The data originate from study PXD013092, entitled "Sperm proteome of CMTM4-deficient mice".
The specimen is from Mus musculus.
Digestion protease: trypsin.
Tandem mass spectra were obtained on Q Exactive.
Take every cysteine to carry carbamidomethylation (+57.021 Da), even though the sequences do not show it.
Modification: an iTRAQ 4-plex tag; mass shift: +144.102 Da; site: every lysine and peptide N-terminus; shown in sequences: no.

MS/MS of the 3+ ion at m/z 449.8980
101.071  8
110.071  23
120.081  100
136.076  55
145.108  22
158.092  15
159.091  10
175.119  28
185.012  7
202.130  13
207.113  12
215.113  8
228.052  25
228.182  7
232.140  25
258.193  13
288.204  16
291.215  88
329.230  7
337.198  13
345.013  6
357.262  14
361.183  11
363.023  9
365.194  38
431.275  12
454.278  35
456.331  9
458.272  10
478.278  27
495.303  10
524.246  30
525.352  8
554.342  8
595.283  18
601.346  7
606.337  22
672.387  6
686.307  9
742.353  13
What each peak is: y1 (175.119), y2 (232.140), y3 (361.183), y4 (524.246), y5 (595.283), y6 (742.353), b1 (202.130), b2 (365.194), b3 (478.278), b4 (606.337), y1-NH3 (158.092), y2-NH3 (215.113), a2 (337.198), imm. Q (101.071), imm. F (120.081), imm. Y (136.076), tag ion (145.108)
Interpretation: GYLQFAYEGR
Certainty: 99%
Calculated monoisotopic mass: 1346.6741 Da
Precursor mass error: -1.4 ppm
Intensity explained: 56%
Cleavages seen: 9 of 9
Order taken from the database: none